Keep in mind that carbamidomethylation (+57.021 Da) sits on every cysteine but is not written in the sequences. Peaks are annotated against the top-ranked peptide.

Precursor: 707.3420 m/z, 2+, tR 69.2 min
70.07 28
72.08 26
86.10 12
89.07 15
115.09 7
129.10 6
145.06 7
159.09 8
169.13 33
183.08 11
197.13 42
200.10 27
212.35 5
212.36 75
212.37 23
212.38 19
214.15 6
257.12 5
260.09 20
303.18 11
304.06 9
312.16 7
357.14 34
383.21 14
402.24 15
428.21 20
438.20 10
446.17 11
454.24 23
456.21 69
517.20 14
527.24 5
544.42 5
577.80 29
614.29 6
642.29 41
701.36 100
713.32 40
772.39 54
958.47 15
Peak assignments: 303.18 y(3), 402.24 y(4), 701.36 y(7), 772.39 y(8), 958.47 y(9), 577.80 y(11)^2, 145.06 b(2), 260.09 b(3), 357.14 b(4), 456.21 b(5), 642.29 b(6), 713.32 b(7), 438.20 b(5)-H2O, 428.21 a(5), 614.29 a(6), 169.13 PV-CO internal, 197.13 PV internal, 312.16 DPV internal, 383.21 PVW internal, 454.24 PVWA internal, 527.24 PSDVGA internal, 70.07 imm P, 72.08 imm V, 159.09 imm W
Match: SGDPVWAPSDVGAR
Probability: 99%
Formula: C61H92N18O21
Matched intensity: 72%
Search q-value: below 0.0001
Taxon: Cryptococcus neoformans
Measured neutral mass: 1412.669 Da
Residues the ladder does not order: S1-G2, P8-D10, G12-R14

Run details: The analysed material came from Cryptococcus neoformans VNI. Sample conditions: strain: clinical isolate 2807 (VNI); material: cytoplasmic protein extract of yeast cells; medium: minimal medium. The enzyme used for digestion was trypsin. The data come from Q Exactive HF.